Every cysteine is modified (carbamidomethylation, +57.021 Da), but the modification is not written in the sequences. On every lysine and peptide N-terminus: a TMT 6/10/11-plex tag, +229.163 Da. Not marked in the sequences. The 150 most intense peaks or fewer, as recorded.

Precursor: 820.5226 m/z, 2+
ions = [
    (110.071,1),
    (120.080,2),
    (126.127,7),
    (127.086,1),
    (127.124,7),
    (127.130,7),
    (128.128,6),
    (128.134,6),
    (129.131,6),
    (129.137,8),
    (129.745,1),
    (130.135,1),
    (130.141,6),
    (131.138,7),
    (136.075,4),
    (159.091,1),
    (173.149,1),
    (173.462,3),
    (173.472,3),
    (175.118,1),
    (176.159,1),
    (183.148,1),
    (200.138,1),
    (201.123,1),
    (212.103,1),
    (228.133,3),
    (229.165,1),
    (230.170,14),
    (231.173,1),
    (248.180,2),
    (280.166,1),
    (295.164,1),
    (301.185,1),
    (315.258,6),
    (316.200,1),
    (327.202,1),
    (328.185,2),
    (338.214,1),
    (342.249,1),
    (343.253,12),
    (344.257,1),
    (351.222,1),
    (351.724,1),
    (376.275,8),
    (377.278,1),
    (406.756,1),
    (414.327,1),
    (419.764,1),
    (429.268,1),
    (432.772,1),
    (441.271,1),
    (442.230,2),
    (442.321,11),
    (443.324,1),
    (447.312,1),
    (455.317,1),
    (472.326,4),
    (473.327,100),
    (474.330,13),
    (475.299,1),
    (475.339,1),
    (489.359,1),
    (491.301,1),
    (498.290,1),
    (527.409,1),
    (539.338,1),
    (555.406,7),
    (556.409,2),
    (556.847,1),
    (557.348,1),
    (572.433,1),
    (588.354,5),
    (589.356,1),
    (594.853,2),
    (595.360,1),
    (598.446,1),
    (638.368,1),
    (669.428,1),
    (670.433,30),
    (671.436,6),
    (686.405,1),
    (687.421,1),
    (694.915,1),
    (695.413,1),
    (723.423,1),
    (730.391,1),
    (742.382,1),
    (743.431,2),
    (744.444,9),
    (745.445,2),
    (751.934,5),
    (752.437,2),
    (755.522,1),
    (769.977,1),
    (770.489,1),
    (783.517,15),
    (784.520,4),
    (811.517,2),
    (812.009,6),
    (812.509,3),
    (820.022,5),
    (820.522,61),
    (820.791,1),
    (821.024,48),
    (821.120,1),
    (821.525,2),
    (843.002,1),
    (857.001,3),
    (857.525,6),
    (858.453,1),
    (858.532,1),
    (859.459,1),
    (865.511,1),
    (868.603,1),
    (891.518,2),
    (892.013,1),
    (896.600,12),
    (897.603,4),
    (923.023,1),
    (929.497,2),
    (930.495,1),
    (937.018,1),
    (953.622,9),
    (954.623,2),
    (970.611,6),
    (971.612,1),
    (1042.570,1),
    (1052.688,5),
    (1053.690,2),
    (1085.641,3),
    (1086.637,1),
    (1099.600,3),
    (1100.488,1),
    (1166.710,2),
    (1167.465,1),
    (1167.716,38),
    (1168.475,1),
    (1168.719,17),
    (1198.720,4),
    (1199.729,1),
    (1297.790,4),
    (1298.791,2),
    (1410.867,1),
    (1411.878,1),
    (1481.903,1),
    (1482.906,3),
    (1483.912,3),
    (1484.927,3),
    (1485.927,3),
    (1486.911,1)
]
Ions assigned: 376.28 y1 | 473.33 y2 | 588.35 y3 | 687.42 y4 | 744.44 y5 | 857.53 y6 | 429.27 y6 2+ | 970.61 y7 | 1085.64 y8 | 1198.72 y9 | 1297.79 y10 | 343.25 b1 | 442.32 b2 | 555.41 b3 | 670.43 b4 | 783.52 b5 | 896.60 b6 | 953.62 b7 | 1052.69 b8 | 1167.72 b9 | 455.32 y2-H2O | 315.26 a1 | 414.33 a2 | 527.41 a3 | 755.52 a5 | 868.60 a6 | 811.52 parent-H2O 2+ | 812.01 parent-NH3 2+ | 820.52 parent 2+ | 328.19 VLD internal | 441.27 VLDI internal | 230.17 cleaved tag | 126.13 tag reporter | 127.12 tag reporter | 127.13 tag reporter | 128.13 tag reporter | 128.13 tag reporter | 129.13 tag reporter | 129.14 tag reporter | 130.14 tag reporter | 130.14 tag reporter | 131.14 tag reporter | 231.17 cleaved tag M+1 | 344.26 b1 M+1 | 377.28 y1 M+1 | 443.32 b2 M+1 | 474.33 y2 M+1 | 556.41 b3 M+1 | 589.36 y3 M+1 | 671.44 b4 M+1 | 745.45 y5 M+1 | 784.52 b5 M+1 | 812.51 parent-NH3 2+ M+1 | 821.02 parent 2+ M+1 | 821.53 parent 2+ M+2 | 858.53 y6 M+1 | 897.60 b6 M+1 | 954.62 b7 M+1 | 971.61 y7 M+1 | 1053.69 b8 M+1 | 1086.64 y8 M+1 | 1168.72 b9 M+1 | 1199.73 y9 M+1 | 1298.79 y10 M+1
Likeliest peptide: IVLDILGVDPK, 99%
Mods: only the fixed ones; Elemental formula: C71[13C]8H136N14[15N]2O20; Calculated monoisotopic mass: 1639.0326 Da; Mass error: -1.2 ppm; Cleavages seen: 10 of 10; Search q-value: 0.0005

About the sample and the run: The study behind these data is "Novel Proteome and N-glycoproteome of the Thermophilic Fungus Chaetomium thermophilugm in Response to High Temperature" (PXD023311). Sample organism: Thermochaetoides thermophila. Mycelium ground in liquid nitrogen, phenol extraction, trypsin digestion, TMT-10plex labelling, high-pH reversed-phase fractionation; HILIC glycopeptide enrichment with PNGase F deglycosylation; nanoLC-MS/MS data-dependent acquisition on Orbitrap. Sample details: strain: CGMCC 3.17990; material: mycelium; medium: CCM medium; time: 3 days growth; temperature: 30, 50 and 55 °C mixed in one TMT set; fraction: 16. The digestion used trypsin. Fragmentation was carried out by HCD, with Q Exactive Plus as the instrument.